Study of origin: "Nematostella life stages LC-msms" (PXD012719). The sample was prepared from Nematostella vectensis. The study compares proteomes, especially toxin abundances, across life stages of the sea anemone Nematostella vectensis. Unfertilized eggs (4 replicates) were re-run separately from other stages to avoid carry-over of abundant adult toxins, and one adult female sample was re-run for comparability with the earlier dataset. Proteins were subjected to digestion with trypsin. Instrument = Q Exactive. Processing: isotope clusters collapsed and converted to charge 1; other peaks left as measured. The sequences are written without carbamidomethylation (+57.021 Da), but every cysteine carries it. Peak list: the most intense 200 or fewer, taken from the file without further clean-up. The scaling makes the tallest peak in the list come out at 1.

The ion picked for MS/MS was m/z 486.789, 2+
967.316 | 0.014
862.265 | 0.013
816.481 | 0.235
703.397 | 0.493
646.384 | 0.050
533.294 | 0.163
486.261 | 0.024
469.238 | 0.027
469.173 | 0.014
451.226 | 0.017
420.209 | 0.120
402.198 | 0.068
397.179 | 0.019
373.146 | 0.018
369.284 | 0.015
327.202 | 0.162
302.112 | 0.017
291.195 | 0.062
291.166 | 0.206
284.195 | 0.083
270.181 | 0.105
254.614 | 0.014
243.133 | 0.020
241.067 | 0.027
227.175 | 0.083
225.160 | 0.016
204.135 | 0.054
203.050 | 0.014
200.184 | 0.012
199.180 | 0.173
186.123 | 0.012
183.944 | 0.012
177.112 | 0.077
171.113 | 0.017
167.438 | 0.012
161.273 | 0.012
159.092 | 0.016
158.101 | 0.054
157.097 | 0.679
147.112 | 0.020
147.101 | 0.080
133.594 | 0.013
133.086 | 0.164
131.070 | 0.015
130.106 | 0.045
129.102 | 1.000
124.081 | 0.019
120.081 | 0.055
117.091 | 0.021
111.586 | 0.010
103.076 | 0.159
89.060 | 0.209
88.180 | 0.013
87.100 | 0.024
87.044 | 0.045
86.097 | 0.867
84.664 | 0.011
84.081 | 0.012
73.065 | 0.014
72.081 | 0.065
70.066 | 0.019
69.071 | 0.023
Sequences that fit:
* [Carbamyl]-ILGLIESGK, 90%
Elemental formula: C43H77N11O14
Calculated monoisotopic mass: 971.5651 Da
Backbone bonds with an ion: 8 of 8
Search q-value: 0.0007
Measured neutral mass: 971.563 Da
Fragment annotation: imm K-NH3 84.081 | imm L/I 86.097 | imm L/I isotope 87.100 | a1 129.102 | a1 isotope 130.106 | y1 147.112 | b1 157.097 | b1 isotope 158.101 | LG internal 171.113 | y2-H2O 186.123 | LI-CO internal 199.180 | LI-CO internal isotope 200.184 | y2 204.135 | LI internal 227.175 | IE internal 243.133 | b2 270.181 | LGL internal 284.195 | y3 291.166 | b3 327.202 | y4-H2O 402.198 | y4 420.209 | y5 533.294 | y7 703.397 | y8 816.481